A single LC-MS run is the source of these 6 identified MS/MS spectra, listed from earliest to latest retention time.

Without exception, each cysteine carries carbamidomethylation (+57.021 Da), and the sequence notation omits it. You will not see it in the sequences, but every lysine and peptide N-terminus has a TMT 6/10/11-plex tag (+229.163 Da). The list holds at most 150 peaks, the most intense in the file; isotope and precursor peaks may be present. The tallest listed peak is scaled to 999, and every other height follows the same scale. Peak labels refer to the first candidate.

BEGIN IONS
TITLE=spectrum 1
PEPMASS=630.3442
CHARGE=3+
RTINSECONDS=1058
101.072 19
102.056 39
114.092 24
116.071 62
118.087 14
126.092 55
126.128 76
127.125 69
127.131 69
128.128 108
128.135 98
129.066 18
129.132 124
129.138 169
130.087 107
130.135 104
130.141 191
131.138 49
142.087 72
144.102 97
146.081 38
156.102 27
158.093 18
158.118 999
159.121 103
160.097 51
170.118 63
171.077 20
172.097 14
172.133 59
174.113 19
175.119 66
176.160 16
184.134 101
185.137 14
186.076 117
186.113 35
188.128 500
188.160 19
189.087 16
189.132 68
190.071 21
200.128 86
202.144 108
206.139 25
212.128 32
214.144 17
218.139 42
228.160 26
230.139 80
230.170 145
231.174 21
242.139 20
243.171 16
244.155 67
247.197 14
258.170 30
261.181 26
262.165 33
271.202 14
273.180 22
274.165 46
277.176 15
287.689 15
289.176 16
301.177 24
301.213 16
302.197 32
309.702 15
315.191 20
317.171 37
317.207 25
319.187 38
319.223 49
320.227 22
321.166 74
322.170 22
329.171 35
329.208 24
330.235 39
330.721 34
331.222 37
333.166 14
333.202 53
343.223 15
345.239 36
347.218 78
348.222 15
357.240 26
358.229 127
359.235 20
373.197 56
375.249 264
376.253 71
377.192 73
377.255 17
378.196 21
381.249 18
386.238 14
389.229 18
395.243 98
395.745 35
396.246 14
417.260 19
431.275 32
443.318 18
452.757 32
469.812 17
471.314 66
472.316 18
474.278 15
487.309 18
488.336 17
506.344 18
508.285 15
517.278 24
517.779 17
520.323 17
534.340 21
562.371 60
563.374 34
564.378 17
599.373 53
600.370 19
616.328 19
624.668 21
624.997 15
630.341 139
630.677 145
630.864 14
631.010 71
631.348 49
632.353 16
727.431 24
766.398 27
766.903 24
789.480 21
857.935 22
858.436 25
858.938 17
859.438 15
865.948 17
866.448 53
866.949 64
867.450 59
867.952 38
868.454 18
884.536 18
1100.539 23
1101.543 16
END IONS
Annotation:
y1 175.119
y3(2+) 330.721
y4 789.480
y4(2+) 395.243
y5(2+) 452.757
y6(2+) 517.278
y10(2+) 766.398
b1 358.229
b2 471.314
b3 599.373
b4 727.431
b7 1100.539
y1-17 158.093
y4-18(2+) 386.238
a1 330.235
a2 443.318
parent-17(3+) 624.668
parent(3+) 630.341
immonium Q 101.072
immonium E 102.056
whole tag 230.170
reporter 126.128
reporter 127.125
reporter 127.131
reporter 128.128
reporter 128.135
reporter 129.132
reporter 129.138
reporter 130.135
reporter 130.141
reporter 131.138
whole tag+i 231.174
b1+i 359.235
y4(2+)+i 395.745
y4(2+)+2i 396.246
b2+i 472.316
y6(2+)+i 517.779
b3+i 600.370
parent-17(3+)+i 624.997
parent(3+)+i 630.677
parent(3+)+2i 631.010
parent(3+)+3i 631.348
y10(2+)+i 766.903
b7+i 1101.543
Best match: QIQQEEDEKQR (confidence 90%)
Elemental formula: C73[13C]8H135N21[15N]2O28 | Share of listed intensity explained: 32% | Neutral mass: 1888.011 Da

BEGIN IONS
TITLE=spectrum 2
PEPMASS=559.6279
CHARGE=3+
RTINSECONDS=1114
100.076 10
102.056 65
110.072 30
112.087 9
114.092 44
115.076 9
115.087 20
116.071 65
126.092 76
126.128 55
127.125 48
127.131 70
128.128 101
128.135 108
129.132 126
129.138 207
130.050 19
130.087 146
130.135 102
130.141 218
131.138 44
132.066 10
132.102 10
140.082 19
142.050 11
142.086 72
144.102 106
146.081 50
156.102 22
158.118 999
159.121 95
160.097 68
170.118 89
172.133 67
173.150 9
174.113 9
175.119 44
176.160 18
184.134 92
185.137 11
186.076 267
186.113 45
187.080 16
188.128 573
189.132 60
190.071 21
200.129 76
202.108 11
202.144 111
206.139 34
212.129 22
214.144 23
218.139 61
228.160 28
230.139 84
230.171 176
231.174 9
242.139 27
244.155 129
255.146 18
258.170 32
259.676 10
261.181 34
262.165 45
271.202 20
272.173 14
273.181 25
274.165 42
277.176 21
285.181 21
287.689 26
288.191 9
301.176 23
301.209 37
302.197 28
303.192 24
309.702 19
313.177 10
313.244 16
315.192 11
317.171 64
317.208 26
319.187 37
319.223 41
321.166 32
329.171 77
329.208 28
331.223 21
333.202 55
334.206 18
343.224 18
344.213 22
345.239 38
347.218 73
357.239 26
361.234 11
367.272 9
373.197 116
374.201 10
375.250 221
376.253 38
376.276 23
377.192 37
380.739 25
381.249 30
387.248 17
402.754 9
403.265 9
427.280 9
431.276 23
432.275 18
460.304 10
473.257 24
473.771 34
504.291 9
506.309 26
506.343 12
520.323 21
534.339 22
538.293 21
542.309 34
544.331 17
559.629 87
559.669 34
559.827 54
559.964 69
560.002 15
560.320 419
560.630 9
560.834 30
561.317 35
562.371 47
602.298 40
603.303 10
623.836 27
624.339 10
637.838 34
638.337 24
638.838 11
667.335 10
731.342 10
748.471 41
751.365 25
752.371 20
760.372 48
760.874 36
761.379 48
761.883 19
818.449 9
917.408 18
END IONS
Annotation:
y1 175.119
y2 272.173
y3(2+) 202.108
y4(2+) 380.739
y6(2+) 473.771
y7(2+) 538.293
y9(2+) 667.335
b1 344.213
b2 473.257
b3 602.298
b4 731.342
b6 917.408
b7(2+) 637.838
y2-17 255.146
parent(3+) 559.629
immonium E 102.056
immonium R-17 112.087
whole tag 230.171
reporter 126.128
reporter 127.125
reporter 127.131
reporter 128.128
reporter 128.135
reporter 129.132
reporter 129.138
reporter 130.135
reporter 130.141
reporter 131.138
whole tag+i 231.174
parent(3+)+i 559.964
b3+i 603.303
b7(2+)+i 638.337
b7(2+)+2i 638.838
Best match: NEEEGEKMPR (confidence 90%)
Elemental formula: C64[13C]8H119N17[15N]2O24S | Share of listed intensity explained: 22% | Neutral mass: 1675.862 Da

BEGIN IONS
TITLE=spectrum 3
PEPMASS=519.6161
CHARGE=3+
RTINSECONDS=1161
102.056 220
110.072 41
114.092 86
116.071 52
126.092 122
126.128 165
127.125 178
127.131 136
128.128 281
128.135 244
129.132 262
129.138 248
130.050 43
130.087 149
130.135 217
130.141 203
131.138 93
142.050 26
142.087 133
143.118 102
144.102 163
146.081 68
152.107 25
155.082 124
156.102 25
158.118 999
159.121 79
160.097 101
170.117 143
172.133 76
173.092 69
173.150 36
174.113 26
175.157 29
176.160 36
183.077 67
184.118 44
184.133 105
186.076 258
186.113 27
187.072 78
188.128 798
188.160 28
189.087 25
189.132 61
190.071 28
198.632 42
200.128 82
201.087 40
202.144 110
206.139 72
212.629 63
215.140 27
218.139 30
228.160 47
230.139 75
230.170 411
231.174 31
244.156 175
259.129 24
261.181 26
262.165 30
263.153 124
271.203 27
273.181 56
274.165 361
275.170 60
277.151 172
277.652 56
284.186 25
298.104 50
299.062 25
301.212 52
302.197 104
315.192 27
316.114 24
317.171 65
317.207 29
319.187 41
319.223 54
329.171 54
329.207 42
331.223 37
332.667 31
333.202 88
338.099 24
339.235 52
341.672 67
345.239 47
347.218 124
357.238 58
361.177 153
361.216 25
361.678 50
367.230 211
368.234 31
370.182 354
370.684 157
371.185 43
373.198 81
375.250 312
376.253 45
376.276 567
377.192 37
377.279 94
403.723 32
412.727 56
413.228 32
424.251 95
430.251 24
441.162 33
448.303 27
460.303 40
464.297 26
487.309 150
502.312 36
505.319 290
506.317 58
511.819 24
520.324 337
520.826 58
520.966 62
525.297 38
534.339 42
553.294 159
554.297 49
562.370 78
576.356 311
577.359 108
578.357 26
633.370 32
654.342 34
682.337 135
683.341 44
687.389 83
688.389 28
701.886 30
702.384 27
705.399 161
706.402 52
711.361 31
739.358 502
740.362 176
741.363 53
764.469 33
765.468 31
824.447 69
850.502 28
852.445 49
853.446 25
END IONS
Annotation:
y1 376.276
y2 505.319
y3 576.356
y4 705.399
b1 367.230
b1(2+) 184.118
b2 424.251
b2(2+) 212.629
b3 553.294
b3(2+) 277.151
b4 682.337
b4(2+) 341.672
b5 739.358
b5(2+) 370.182
b6 852.445
y2-18 487.309
y2-18(2+) 244.156
y4-18 687.389
b4-18(2+) 332.667
b5-18(2+) 361.177
a1 339.235
a3 525.297
a4 654.342
a5 711.361
a6 824.447
GEE-18 internal 298.104
GEE internal 316.114
immonium E 102.056
immonium H 110.072
whole tag 230.170
reporter 126.128
reporter 127.125
reporter 127.131
reporter 128.128
reporter 128.135
reporter 129.132
reporter 129.138
reporter 130.135
reporter 130.141
reporter 131.138
whole tag+i 231.174
b3(2+)+i 277.652
b5-18(2+)+i 361.678
b1+i 368.234
b5(2+)+i 370.684
b5(2+)+2i 371.185
y1+i 377.279
b3+i 554.297
y3+i 577.359
y3+2i 578.357
b4+i 683.341
y4-18+i 688.389
y4+i 706.402
b5+i 740.362
b5+2i 741.363
b6+i 853.446
Best match: HGEEGIEAEK (confidence 99%)
Elemental formula: C61[13C]8H111N15[15N]2O23 | Share of listed intensity explained: 49% | Neutral mass: 1555.826 Da

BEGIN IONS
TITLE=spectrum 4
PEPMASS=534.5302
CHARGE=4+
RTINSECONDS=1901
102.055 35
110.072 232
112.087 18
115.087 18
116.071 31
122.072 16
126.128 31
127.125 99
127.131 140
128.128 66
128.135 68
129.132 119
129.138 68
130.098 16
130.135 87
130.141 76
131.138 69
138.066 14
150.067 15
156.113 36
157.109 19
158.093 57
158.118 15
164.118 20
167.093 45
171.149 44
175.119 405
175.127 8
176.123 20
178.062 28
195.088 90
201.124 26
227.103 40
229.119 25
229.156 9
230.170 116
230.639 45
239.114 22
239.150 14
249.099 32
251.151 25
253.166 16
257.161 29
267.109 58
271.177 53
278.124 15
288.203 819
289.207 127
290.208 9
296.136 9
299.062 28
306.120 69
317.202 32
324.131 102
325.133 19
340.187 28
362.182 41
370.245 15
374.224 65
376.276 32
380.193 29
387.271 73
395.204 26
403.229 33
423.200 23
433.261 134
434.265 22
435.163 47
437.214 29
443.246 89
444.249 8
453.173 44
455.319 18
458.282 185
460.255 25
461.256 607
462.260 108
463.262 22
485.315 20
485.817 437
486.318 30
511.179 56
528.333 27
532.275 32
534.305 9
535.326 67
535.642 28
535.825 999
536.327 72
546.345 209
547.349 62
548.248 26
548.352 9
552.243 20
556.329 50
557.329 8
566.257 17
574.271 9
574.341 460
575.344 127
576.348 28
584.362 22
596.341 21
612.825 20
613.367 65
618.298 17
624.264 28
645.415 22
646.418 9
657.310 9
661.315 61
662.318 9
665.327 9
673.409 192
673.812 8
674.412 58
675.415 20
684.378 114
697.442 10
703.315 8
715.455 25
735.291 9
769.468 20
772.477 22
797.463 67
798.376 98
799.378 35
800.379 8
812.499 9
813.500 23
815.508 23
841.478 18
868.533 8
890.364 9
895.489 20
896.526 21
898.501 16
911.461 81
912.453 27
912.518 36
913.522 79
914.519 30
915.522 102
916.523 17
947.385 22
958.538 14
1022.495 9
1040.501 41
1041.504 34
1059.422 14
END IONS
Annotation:
y1 175.119
y2 288.203
y3 403.229
y4 532.275
y5 661.315
y6 798.376
y7 911.461
y8 1040.501
b1 317.202
b2 374.224
b3 461.256
b4 574.341
b5 673.409
b6 772.477
b8 958.538
b10(2+) 612.825
y1-18 157.109
y1-17 158.093
y2-17 271.177
y8-18 1022.495
b3-18 443.246
b4-18 556.329
a3 433.261
a4 546.345
a5 645.415
GH-28 internal 167.093
GH internal 195.088
SI internal 201.124
VE internal 229.119
HE-28 internal 239.114
HE-18 internal 249.099
LH internal 251.151
HE internal 267.109
EGH-18 internal 306.120
EGH internal 324.131
HEL-18 internal 362.182
HEL internal 380.193
VEGH internal 423.200
GHEL internal 437.214
EGHE internal 453.173
HEED internal 511.179
immonium E 102.055
immonium H 110.072
immonium R-17 112.087
whole tag 230.170
reporter 126.128
reporter 127.125
reporter 127.131
reporter 128.128
reporter 128.135
reporter 129.132
reporter 129.138
reporter 130.135
reporter 130.141
reporter 131.138
y1+i 176.123
y2+i 289.207
y2+2i 290.208
EGH internal+i 325.133
a3+i 434.265
b3-18+i 444.249
b3+i 462.260
b3+2i 463.262
a4+i 547.349
a4+2i 548.352
b4-18+i 557.329
b4+i 575.344
b4+2i 576.348
a5+i 646.418
y5+i 662.318
b5+i 674.412
b5+2i 675.415
y6+i 799.378
y6+2i 800.379
y8+i 1041.504
Best match: SGSIVVEGHELHEEDIR (confidence 99%)
Elemental formula: C88[13C]4H148N25[15N]O32 | Share of listed intensity explained: 64% | Neutral mass: 2134.092 Da

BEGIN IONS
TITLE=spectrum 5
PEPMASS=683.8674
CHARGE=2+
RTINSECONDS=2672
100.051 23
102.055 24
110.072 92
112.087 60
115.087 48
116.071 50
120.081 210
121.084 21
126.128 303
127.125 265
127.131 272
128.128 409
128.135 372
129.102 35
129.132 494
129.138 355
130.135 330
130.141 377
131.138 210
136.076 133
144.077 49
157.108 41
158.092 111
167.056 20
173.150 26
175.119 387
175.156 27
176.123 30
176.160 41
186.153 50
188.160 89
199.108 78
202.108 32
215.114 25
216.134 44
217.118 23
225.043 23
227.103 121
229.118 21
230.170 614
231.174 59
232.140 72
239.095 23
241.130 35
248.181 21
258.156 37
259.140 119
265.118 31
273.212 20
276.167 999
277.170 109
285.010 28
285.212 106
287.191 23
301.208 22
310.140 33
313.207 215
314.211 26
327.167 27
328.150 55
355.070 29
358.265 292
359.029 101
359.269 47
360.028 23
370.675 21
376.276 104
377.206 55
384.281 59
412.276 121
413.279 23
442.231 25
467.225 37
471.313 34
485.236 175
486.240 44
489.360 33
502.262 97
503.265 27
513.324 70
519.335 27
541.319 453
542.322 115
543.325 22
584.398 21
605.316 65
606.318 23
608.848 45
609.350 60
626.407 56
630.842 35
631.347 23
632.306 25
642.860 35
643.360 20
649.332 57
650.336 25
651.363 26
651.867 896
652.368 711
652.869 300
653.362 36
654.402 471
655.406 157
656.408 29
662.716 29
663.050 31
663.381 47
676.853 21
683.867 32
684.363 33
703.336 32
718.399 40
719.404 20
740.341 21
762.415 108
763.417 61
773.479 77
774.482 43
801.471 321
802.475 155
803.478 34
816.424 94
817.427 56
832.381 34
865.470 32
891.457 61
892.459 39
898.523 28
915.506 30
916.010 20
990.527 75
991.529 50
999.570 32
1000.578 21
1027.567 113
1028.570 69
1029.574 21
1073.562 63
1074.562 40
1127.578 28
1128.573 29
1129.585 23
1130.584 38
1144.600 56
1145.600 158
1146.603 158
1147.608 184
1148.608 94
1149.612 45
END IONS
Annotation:
y1 175.119
y2 276.167
y4 502.262
y5 649.332
y6 762.415
y7 891.457
y8 990.527
b1 377.206
b3 605.316
b4 718.399
b5 865.470
y1-18 157.108
y1-17 158.092
y2-18 258.156
y2-17 259.140
y4-17 485.236
y5-17 632.306
b2-64 412.276
b3-64 541.319
b4-64 654.402
b5-64 801.471
b6-64 898.523
b7-64 1027.567
b7-18 1073.562
parent-64(2+) 651.867
parent(2+) 683.867
PET-18 internal 310.140
PET internal 328.150
immonium E 102.055
immonium R-17 112.087
immonium F 120.081
whole tag 230.170
reporter 126.128
reporter 127.125
reporter 127.131
reporter 128.128
reporter 128.135
reporter 129.132
reporter 129.138
reporter 130.135
reporter 130.141
reporter 131.138
immonium F+i 121.084
y1+i 176.123
whole tag+i 231.174
y2+i 277.170
b2-64+i 413.279
y4-17+i 486.240
y4+i 503.265
b3-64+i 542.322
b3-64+2i 543.325
b3+i 606.318
y5+i 650.336
parent-64(2+)+i 652.368
parent-64(2+)+2i 652.869
b4-64+i 655.406
b4-64+2i 656.408
parent(2+)+i 684.363
b4+i 719.404
y6+i 763.417
b5-64+i 802.475
b5-64+2i 803.478
y7+i 892.459
y8+i 991.529
b7-64+i 1028.570
b7-64+2i 1029.574
b7-18+i 1074.562
Best match: M[Oxidation]VELFPETR (confidence 99%)
Elemental formula: C58[13C]4H100N13[15N]O18S | Share of listed intensity explained: 73% | Neutral mass: 1365.720 Da

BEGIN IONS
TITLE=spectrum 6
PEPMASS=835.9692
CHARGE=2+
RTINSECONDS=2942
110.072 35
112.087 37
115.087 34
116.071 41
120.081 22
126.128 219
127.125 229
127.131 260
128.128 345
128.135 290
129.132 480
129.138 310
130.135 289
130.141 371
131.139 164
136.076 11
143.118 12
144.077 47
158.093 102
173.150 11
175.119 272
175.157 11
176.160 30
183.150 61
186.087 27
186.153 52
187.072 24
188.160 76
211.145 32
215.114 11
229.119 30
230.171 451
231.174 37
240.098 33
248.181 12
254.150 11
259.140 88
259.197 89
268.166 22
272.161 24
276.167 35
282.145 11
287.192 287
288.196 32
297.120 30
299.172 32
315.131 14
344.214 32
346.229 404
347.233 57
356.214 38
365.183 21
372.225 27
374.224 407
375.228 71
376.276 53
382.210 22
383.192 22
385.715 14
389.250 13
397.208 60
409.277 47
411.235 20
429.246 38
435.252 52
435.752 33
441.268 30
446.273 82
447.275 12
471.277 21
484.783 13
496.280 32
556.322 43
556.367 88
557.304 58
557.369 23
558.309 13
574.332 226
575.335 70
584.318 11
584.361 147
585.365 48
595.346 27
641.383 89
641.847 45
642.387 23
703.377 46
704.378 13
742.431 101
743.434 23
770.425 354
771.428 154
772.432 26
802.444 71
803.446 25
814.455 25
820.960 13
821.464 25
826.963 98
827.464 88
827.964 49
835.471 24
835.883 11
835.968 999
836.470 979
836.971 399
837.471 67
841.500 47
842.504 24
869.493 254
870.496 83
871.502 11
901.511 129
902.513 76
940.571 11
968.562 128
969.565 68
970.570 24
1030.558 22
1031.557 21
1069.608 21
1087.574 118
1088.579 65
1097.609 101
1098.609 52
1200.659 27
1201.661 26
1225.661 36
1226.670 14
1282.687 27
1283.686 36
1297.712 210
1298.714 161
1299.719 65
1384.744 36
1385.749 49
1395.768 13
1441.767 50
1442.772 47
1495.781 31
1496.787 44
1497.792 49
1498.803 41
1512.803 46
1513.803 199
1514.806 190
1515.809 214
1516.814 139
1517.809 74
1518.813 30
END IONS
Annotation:
y1 175.119
y2 276.167
y3 389.250
y4 446.273
y5 574.332
y6 703.377
y7 802.444
y8 901.511
y9 1030.558
y10 1087.574
y11 1200.659
y12 1297.712
y13 1384.744
b1 287.192
b2 374.224
b3 471.277
b4 584.361
b5 641.383
b6 770.425
b7 869.493
b8 968.562
b9 1097.609
b10 1225.661
b11 1282.687
b12 1395.768
y1-17 158.093
y2-17 259.140
y3-17 372.225
y4-17 429.246
y5-18 556.322
y5-17 557.304
b2-18 356.214
a1 259.197
a2 346.229
a4 556.367
a6 742.431
a7 841.500
a8 940.571
a9 1069.608
parent-18(2+) 826.963
parent(2+) 835.968
PL-28 internal 183.150
QG internal 186.087
GE internal 187.072
PL internal 211.145
EV internal 229.119
GLT-18 internal 254.150
PLG internal 268.166
GLT internal 272.161
EQG-18 internal 297.120
QGL internal 299.172
EQG internal 315.131
PLGE internal 397.208
PLGEV internal 496.280
PLGEVV internal 595.346
immonium R-17 112.087
whole tag 230.171
reporter 126.128
reporter 127.125
reporter 127.131
reporter 128.128
reporter 128.135
reporter 129.132
reporter 129.138
reporter 130.135
reporter 130.141
reporter 131.139
whole tag+i 231.174
b1+i 288.196
a2+i 347.233
b2+i 375.228
y4+i 447.275
a4+i 557.369
y5-17+i 558.309
y5+i 575.335
b4+i 585.365
b5+i 642.387
y6+i 704.378
a6+i 743.434
b6+i 771.428
b6+2i 772.432
y7+i 803.446
parent-18(2+)+i 827.464
parent-18(2+)+2i 827.964
parent(2+)+i 836.470
parent(2+)+2i 836.971
parent(2+)+3i 837.471
a7+i 842.504
b7+i 870.496
b7+2i 871.502
y8+i 902.513
b8+i 969.565
b8+2i 970.570
y9+i 1031.557
y10+i 1088.579
b9+i 1098.609
y11+i 1201.661
b10+i 1226.670
b11+i 1283.686
y12+i 1298.714
y12+2i 1299.719
y13+i 1385.749
Best match: GSPLGEVVEQGLTR (confidence 99%)
Elemental formula: C69[13C]4H124N19[15N]O24 | Share of listed intensity explained: 85% | Neutral mass: 1669.924 Da

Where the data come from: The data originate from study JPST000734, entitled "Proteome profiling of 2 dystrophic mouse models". The sample is from Mus musculus. The digest was prepared with trypsin. For these measurements the instrument was Q Exactive and fragmentation was done by HCD.